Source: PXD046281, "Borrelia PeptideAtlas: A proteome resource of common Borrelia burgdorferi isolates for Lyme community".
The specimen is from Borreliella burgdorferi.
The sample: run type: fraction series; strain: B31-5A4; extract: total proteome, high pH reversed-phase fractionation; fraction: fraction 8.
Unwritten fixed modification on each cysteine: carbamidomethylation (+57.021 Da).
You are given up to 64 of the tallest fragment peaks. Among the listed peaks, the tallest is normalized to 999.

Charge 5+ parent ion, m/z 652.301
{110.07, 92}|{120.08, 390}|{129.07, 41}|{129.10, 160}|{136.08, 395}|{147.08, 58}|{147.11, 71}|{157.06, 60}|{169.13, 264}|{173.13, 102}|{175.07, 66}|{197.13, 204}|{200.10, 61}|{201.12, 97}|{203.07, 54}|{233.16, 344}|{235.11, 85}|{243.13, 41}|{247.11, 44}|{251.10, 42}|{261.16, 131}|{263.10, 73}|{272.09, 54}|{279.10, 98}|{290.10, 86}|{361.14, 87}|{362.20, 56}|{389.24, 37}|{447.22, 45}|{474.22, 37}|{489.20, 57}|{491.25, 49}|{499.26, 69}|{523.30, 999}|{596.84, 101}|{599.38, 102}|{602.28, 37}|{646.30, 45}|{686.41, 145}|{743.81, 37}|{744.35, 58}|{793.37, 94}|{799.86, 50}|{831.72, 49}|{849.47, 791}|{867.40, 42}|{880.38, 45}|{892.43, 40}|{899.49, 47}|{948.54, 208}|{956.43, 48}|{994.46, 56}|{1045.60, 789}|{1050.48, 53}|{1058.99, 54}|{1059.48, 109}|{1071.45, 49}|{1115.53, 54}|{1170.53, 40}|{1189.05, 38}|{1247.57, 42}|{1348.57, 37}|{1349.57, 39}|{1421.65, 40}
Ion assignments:
ion	m/z
imm H	110.07
imm F	120.08
y1-H2O	129.10
imm Y	136.08
y1	147.11
a2	173.13
b2	201.12
int SSD-H2O	272.09
int SSD	290.10
int SSDA	361.14
y3	362.20
b5	474.22
y4	499.26
b6	602.28
y5	646.30
y6	793.37
y12 2+	799.86
b8	880.38
y7-CH4SO	892.43
y7	956.43
y15 2+	994.46
y16-NH3 2+	1050.48
y16 2+	1058.99
y16 2+ 13C	1059.48
y8	1071.45
y17 2+	1115.53
y9-CH4SO	1170.53
y18 2+	1189.05
y10	1348.57
y10 13C	1349.57
y11-CH4SO	1421.65
Candidates, best first: {"ISSDAQYDFLENFKLHNYDYFM(ox)HNTK picked at isotope +1": "90%"}
Modified residues: oxidation on M22
Calculated mass: 3255.4608 Da
Backbone bonds with an ion: 16 of 25
Measured neutral mass: 3256.469 Da (M+1 peak)
Stretches of unproven order: I1-S2, S3-A5, Y7-D8, N12-K14, L15-H16, N17-Y18, N24-T25